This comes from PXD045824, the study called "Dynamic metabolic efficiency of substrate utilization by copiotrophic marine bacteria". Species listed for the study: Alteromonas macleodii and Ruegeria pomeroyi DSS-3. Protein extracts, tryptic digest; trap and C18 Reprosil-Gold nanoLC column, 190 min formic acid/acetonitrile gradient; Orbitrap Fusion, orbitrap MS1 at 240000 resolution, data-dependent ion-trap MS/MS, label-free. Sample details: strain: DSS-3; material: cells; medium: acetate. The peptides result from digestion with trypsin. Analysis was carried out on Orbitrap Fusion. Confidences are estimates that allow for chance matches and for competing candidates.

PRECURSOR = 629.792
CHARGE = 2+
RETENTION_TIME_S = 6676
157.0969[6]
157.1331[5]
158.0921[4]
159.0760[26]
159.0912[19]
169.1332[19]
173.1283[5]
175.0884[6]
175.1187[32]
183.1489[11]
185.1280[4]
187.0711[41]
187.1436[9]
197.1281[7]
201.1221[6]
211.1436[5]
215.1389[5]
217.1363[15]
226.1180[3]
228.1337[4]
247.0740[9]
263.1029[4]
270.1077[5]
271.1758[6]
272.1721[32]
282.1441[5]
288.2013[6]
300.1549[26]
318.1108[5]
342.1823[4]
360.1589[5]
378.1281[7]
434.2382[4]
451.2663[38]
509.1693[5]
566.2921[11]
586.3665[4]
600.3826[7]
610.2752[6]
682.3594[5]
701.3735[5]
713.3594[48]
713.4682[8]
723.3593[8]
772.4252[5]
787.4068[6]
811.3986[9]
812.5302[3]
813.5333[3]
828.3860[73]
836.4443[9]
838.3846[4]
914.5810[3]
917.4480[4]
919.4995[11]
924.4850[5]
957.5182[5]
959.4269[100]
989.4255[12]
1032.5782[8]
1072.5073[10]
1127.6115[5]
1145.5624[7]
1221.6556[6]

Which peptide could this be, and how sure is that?
- DAIMDFDYLR [0.99]

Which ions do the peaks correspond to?
| m/z | ion |
|---|---|
| 175.1187 | y1 |
| 288.2013 | y2 |
| 451.2663 | y3 |
| 566.2921 | y4 |
| 713.3594 | y5 |
| 828.3860 | y6 |
| 959.4269 | y7 |
| 1072.5073 | y8 |
| 187.0711 | b2 |
| 300.1549 | b3 |
| 158.0921 | y1-NH3 |
| 271.1758 | y2-NH3 |
| 434.2382 | y3-NH3 |
| 282.1441 | b3-H2O |
| 159.0760 | a2 |
| 157.1331 | int AI-CO |
| 185.1280 | int AI |
| 247.0740 | int MD |
| 263.1029 | int DF |
| 360.1589 | int IMD |
| 378.1281 | int DFD |
| 509.1693 | int MDFD |
Likely interfering peptide: VGADTVLAQIIR (2+, m/z 628.37): b2 157.0969, b3 228.1337, y5 600.3826, y6 713.4682, y7 812.5302